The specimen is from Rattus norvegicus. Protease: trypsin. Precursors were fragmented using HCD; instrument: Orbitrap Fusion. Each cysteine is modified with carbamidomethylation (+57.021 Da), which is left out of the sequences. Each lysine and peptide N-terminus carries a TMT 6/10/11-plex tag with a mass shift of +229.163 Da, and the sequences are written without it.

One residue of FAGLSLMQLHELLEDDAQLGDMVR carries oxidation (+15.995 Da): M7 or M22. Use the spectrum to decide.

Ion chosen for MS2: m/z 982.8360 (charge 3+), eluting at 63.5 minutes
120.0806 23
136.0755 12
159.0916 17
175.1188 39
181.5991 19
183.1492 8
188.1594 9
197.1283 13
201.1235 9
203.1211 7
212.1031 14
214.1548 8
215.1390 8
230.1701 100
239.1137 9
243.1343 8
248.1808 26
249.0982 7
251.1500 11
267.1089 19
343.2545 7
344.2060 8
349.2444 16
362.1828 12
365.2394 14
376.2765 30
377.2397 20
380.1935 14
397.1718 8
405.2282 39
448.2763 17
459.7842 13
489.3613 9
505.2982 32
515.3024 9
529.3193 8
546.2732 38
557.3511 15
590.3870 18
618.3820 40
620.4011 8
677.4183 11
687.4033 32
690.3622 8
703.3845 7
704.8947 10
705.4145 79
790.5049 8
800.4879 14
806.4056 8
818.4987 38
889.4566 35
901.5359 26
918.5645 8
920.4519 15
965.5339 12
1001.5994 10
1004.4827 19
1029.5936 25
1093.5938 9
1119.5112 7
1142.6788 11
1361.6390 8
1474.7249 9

The signal assigned to y3 at 405.2282, y8 at 889.4566 and y9 at 1004.4827 is compatible with M7 and not with M22. FAGLSLM[Oxidation]QLHELLEDDAQLGDMVR, modified at M7.

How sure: 0.99
Matched peaks: y1 = 175.1188 | y3 = 405.2282 | y6 = 690.3622 | y8 = 889.4566 | y9 = 1004.4827 | y10 = 1119.5112 | y12 = 1361.6390 | y13 = 1474.7249 | b1 = 377.2397 | b2 = 448.2763 | b3 = 505.2982 | b4 = 618.3820 | b5 = 705.4145 | b6 = 818.4987 | b7 = 965.5339 | b8 = 1093.5938 | b5-18 = 687.4033 | b6-18 = 800.4879 | b7-64 = 901.5359 | b8-64 = 1029.5936 | b9-64 = 1142.6788 | a1 = 349.2444 | a4 = 590.3870 | a5 = 677.4183 | a6 = 790.5049 | internal-LS = 201.1235 | internal-EL-28 = 215.1390 | internal-HE-28 = 239.1137 | internal-EL = 243.1343 | internal-HE-18 = 249.0982 | internal-LH = 251.1500 | internal-HE = 267.1089 | internal-LHE-18 = 362.1828 | internal-LHE = 380.1935 | immonium F = 120.0806 | tag ion = 230.1701